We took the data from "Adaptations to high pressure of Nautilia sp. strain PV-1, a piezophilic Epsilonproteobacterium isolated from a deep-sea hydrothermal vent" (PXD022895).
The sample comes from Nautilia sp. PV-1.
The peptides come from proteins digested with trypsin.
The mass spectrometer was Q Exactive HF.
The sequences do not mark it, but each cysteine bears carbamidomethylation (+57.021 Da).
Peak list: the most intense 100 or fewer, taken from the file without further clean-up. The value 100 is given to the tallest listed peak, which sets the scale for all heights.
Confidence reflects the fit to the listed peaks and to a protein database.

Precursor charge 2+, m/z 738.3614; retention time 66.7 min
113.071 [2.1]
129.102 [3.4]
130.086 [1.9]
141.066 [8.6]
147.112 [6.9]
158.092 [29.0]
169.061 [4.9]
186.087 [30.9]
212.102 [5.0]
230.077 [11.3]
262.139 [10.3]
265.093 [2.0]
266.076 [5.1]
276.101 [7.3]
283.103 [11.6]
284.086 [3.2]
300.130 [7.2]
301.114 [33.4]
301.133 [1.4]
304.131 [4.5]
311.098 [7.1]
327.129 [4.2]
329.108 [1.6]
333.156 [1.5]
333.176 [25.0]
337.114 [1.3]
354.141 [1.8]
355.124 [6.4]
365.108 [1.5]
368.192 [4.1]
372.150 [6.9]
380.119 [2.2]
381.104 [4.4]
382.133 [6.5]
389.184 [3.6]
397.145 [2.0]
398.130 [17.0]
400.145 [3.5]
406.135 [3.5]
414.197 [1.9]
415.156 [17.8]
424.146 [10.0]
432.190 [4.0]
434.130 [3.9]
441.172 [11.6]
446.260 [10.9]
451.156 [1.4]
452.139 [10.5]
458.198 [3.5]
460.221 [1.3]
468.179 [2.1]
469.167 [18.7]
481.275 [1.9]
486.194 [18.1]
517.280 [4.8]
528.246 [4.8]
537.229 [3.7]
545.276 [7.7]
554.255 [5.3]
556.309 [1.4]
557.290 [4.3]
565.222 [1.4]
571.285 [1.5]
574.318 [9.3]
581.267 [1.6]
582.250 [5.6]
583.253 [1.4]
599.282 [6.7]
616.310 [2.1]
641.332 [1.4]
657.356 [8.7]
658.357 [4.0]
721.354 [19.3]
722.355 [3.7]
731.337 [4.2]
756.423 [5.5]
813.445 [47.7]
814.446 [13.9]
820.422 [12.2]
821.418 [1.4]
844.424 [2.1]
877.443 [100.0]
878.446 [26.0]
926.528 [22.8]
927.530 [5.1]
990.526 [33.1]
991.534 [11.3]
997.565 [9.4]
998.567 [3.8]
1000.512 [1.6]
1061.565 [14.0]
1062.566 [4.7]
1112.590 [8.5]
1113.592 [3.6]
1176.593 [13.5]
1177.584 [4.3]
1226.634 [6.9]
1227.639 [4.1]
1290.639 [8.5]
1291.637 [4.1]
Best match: NANDAIGVM[Oxidation]QIADK
Posterior probability: 99%
Mods: oxidation on M9
Calculated mass: 1474.7086 Da
Bonds covered: 12 of 13
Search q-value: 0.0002
Protein: Flagellin (NAMH_1612, B9L6L1)
Location: 67-80
Order not shown by the fragments: N1-A2
Fragment annotation:
ion	m/z
y1+	147.112
y2+	262.139
y3+	333.176
y4+	446.260
y5+	574.318
y6+	721.354
y7+	820.422
y8+	877.443
y9+	990.526
y10+	1061.565
y11+	1176.593
y12+	1290.639
b2+	186.087
b3+	300.130
b4+	415.156
b5+	486.194
b6+	599.282
y1-H2O+	129.102
y1-NH3+	130.086
y5-H2O+	556.309
y5-NH3+	557.290
y6-CH4SO+	657.356
y7-CH4SO+	756.423
y8-CH4SO+	813.445
y9-CH4SO+	926.528
y10-CH4SO+	997.565
y11-CH4SO+	1112.590
y12-CH4SO+	1226.634
b2-NH3+	169.061
b3-NH3+	283.103
b4-H2O+	397.145
b4-NH3+	398.130
b5-H2O+	468.179
b5-NH3+	469.167
b6-H2O+	581.267
b6-NH3+	582.250
a2+	158.092
a5+	458.198
a6+	571.285
int. ND	230.077
int. M[Oxidation]Q	276.101
int. AND	301.114
int. GVM[Oxidation]	304.131
int. ANDA	372.150
int. M[Oxidation]QI	389.184
int. NDAI	414.197
int. GVM[Oxidation]Q	432.190
int. M[Oxidation]QIA	460.221
b3+ isotope	301.133
b6-NH3+ isotope	583.253
y6-CH4SO+ isotope	658.357
y6+ isotope	722.355
y8-CH4SO+ isotope	814.446
y8+ isotope	878.446
y9-CH4SO+ isotope	927.530
y9+ isotope	991.534
y10-CH4SO+ isotope	998.567
y10+ isotope	1062.566
y11-CH4SO+ isotope	1113.592
y12-CH4SO+ isotope	1227.639
y12+ isotope	1291.637